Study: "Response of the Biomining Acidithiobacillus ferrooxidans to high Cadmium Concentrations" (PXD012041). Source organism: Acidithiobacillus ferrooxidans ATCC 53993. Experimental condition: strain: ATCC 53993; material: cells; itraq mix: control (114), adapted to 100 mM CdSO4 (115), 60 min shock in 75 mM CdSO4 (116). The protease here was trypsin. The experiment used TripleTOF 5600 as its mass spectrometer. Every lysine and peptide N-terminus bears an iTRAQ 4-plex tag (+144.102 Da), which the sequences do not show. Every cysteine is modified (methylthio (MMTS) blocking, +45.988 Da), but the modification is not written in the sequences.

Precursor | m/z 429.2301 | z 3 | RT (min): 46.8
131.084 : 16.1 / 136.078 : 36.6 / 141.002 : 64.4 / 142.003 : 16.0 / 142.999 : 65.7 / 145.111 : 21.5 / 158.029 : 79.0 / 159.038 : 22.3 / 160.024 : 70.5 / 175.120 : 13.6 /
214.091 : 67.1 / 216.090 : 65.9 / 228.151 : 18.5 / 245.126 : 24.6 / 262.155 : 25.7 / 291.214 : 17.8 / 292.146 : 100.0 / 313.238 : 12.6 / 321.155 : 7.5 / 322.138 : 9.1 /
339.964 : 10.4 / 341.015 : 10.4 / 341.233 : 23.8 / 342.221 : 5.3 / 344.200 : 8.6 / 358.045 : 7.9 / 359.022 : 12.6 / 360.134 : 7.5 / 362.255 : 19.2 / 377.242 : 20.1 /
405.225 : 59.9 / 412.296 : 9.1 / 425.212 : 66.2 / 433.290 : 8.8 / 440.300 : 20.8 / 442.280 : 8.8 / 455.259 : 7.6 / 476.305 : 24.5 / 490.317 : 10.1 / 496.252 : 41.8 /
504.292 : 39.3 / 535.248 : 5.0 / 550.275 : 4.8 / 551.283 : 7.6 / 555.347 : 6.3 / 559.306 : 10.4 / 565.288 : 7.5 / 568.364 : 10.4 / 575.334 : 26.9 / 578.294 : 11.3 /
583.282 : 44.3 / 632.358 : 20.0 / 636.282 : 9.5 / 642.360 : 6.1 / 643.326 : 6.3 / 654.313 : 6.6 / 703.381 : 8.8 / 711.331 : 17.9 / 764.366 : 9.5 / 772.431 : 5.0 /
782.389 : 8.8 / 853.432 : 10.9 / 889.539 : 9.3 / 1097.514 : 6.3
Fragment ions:
* 292.146 = b1
* 425.212 = y3
* 405.225 = b2
* 583.282 = y5
* 496.252 = y4
* 504.292 = b3
* 136.078 = immonium Y
* 575.334 = b4
* 262.155 = y2
* 245.126 = y2-17
* 476.305 = a3
* 440.300 = b3-64
* 632.358 = b5
* 711.331 = y7
* 175.120 = y1
* 764.366 = y8-18
* 322.138 = internal SAY
* 703.381 = b6
* 782.389 = y8
* 654.313 = y6
Candidates:
1. M[Oxidation]IVAGASAYSR | confident, 99%
Calculated mass: 1284.6618 Da | Precursor error: +5.2 ppm | Matched intensity: 42% | Backbone bonds with an ion: 10 of 10 | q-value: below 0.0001 | Source protein: Serine hydroxymethyltransferase (glyA, B5ELV3) | Residues: 170-180 | Observed mass: 1284.668 Da | Residues whose order the peaks leave open: none